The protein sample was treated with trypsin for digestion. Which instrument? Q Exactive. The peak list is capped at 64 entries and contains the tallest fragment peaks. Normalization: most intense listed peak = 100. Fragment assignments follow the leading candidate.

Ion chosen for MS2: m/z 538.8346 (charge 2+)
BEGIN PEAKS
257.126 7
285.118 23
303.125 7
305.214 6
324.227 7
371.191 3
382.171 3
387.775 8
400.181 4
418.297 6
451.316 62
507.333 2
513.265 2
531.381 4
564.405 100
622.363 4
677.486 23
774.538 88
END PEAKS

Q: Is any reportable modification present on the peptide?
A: Yes. The peptide carries the following: a TMTpro tag on K8.

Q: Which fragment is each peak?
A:
y1: 451.316
y2: 564.405
y3: 677.486
y4: 774.538
y4^2: 387.775
b4: 303.125
b5: 400.181
b6: 513.265
b4-18: 285.118
b5-18: 382.171
int PIL: 324.227
whole tag: 305.214

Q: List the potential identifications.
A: SGSAPILK(+304.21), confident, 98%